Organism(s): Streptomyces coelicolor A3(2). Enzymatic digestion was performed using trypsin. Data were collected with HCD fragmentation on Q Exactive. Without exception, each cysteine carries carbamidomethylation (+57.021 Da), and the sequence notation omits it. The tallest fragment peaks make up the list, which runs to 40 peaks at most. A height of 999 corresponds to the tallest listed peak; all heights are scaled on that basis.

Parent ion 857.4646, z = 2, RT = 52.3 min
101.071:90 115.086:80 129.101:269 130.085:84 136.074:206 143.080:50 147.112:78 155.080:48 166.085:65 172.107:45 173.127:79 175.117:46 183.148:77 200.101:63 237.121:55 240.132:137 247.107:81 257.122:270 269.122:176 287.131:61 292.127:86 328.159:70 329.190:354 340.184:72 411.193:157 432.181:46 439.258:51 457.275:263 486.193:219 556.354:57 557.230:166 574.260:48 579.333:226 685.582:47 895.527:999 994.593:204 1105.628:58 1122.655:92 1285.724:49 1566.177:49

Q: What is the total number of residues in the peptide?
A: The peptide is 16 residues long.

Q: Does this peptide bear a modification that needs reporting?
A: Yes. On the peptide: carbamylation on the N-terminus.

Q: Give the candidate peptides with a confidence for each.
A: (carb)-VGGATYQVPIEVKPGR
P(correct): 0.85
Also possible: none of these (0.15)

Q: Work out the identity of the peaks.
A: Q immonium 101.071, a1 115.086, Y immonium 136.074, b1 143.080, internal-PG 155.080, a2 172.107, y1 175.117, b2 200.101, b3 257.122, internal-GGAT 287.131, internal-YQ 292.127, b4 328.159, y3 329.190, internal-PIE 340.184, b5-H2O 411.193, y8-H2O^2 439.258, y5 556.354, b6-H2O 574.260, y8 895.527, y9 994.593, y10-NH3 1105.628, y10 1122.655, y11 1285.724

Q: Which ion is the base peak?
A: Assignment for m/z 895.527: y8, i.e. the last 8 residues (PIEVKPGR), charge 1+.

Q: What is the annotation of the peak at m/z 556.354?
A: The peak at m/z 556.354 comes from y5, that is, the last 5 residues (VKPGR), charge 1+.